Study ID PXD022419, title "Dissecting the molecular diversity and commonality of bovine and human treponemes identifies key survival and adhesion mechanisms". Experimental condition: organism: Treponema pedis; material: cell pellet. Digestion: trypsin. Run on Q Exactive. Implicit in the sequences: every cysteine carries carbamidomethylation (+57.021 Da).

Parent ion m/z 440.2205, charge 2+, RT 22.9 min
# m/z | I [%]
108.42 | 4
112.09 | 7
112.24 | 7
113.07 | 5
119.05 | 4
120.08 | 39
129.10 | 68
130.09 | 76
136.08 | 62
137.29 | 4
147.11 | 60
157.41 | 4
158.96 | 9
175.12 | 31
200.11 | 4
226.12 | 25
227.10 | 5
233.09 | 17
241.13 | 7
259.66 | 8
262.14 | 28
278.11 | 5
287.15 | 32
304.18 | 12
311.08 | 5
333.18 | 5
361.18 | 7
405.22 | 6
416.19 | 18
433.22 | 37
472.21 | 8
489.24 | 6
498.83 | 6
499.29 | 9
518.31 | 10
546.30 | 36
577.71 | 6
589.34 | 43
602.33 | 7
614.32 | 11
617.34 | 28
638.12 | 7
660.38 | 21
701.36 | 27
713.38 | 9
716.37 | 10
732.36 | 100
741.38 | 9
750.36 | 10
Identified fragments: y1 175.12; y3 361.18; y4 489.24; y5 602.33; y6 716.37; b2 278.11; y4-NH3 472.21; Imm-R-NH3 112.09; Imm-Y 136.08
Candidates, best first:
  YNLQADR | strong
PTMs: none
Calculated mass: 878.4246 Da
Mass error: +2.1 ppm
Backbone bonds with an ion: 5 of 6
Precursor neutral mass: 878.426 Da
Residues whose order the peaks leave open: A5-D6